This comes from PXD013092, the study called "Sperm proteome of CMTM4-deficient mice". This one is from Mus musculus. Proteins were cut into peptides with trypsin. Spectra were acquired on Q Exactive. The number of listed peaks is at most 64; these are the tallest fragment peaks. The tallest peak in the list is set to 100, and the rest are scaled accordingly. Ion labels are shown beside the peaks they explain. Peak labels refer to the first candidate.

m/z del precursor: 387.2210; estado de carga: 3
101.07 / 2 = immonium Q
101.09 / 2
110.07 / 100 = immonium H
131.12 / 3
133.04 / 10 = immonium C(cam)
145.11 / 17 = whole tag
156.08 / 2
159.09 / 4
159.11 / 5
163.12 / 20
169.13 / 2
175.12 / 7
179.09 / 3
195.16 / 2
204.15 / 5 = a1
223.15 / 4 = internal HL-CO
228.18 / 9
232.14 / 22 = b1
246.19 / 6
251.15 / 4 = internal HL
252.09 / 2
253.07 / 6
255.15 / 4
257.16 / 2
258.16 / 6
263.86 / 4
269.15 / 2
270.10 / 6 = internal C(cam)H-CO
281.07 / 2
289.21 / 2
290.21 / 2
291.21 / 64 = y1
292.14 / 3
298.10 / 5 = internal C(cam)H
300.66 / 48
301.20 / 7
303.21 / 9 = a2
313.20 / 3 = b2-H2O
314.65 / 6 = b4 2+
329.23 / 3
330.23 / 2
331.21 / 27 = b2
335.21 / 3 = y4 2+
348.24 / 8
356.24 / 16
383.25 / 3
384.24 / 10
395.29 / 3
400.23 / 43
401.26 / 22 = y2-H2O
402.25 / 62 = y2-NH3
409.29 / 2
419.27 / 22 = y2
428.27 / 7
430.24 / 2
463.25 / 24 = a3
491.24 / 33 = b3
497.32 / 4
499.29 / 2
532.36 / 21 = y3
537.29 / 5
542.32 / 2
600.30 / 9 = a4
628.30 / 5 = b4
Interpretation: (itraq4)-SVC(cam)HLQK(itraq4) (99%)
Calculated monoisotopic mass: 1158.6423 Da | Mass error: -1.0 ppm | Share of listed intensity explained: 64% | Bond coverage: 6 of 6 | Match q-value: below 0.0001 | Protein match: Annexin A2 (Anxa2, P07356) | Position in protein: 221-227 | Precursor neutral mass: 1158.641 Da | Residues the ladder does not order: none